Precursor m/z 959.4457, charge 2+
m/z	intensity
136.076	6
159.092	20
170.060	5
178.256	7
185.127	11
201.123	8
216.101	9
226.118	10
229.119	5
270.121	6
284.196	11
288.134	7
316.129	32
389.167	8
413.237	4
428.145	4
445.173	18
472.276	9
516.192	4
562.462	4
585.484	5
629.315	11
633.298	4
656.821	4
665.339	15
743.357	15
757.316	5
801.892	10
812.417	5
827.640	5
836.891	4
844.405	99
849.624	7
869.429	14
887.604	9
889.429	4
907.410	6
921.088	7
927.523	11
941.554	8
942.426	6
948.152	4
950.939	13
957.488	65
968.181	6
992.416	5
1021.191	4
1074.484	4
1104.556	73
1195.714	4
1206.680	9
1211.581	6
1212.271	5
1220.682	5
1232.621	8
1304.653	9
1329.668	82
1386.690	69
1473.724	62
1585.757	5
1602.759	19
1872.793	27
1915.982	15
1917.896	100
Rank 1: WEESGPQFITNSEEVR[Label:13C(6)15N(4)] - 99%
Formula: C77[13C]6H122N18[15N]4O30; Monoisotopic mass: 1916.8780 Da; Error: -0.6 ppm; Intensity explained: 74%; Backbone bonds with an ion: 13 of 15; Protein match: Mitotic spindle assembly checkpoint protein MAD2A (MAD2L1, Q13257); Taxon: Homo sapiens; Observed mass: 1916.877 Da
Peaks accounted for: 1917.896: precursor, 844.405: y(7), 1329.668: y(11), 1104.556: y(9), 1386.690: y(12), 957.488: y(8), 1473.724: y(13), 316.129: b(2), 159.092: immonium W, 1602.759: y(14), 445.173: b(3), 665.339: y(11)²⁺, 743.357: y(6), 950.939: precursor-NH3²⁺, 629.315: y(5), 284.196: y(2), 185.127: y(1), 226.118: internal PQ, 801.892: y(14)²⁺, 1232.621: y(10), 201.123: internal EV-CO, 288.134: a(2), 229.119: internal EV, 413.237: y(3), 1074.484: b(9), 656.821: y(11)-NH3²⁺

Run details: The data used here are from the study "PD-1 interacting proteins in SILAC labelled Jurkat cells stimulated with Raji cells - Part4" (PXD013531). Source species: Homo sapiens. Sample conditions: strain: Jurkat T cells with heavy-labelled Raji B cells; material: PD-1-OST affinity-purified complexes from cell lysate; extract: Strep-Tactin affinity purification. Digestion of the proteins employed trypsin. Instrument of acquisition: Orbitrap Fusion Lumos. Charge deconvolution was applied to those fragments whose charge was readable.